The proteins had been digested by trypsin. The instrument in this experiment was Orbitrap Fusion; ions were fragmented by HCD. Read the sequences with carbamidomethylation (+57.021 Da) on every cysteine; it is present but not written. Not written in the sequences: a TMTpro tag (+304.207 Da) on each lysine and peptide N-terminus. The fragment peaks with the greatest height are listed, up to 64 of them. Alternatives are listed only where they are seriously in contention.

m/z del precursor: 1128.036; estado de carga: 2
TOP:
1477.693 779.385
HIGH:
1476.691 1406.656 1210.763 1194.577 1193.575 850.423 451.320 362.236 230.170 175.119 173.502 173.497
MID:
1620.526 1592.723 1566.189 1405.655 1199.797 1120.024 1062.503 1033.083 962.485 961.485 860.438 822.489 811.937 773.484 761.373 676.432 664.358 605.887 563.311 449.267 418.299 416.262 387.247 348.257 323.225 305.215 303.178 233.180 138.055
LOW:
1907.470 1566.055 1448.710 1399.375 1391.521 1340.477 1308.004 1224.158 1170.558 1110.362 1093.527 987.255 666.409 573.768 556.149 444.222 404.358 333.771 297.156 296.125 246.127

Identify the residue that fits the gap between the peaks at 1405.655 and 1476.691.
The separation is 71.036, consistent with alanine (A) at residue mass 71.037.

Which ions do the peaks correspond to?
175.119 is y1; 303.178 is y2; 416.262 is y3; 860.438 is y7; 961.485 is y8; 1193.575 is y10; 1405.655 is y12; 1476.691 is y13; 362.236 is b1; 449.267 is b2; 563.311 is b3; 664.358 is b4; 779.385 is b5; 850.423 is b6; 1062.503 is b8; 761.373 is b5-H2O; 305.215 is whole tag; 962.485 is y8 iso1; 1194.577 is y10 iso1

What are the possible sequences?
GSNTDAPDTMTGNCLLQR
Est. probability: 99%

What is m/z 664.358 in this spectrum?
Peak m/z 664.358 -> b4: the first 4 residues (GSNT), charge 1+.

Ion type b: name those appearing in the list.
b1, b2, b3, b4, b5, b6 and b8.

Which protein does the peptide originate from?
Ankyrin repeat and FYVE domain containing 1 (Ankfy1, A0A8I5Y6Q8), residues 457 to 474.

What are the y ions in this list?
y1, y2, y3, y7, y8, y10, y12 and y13.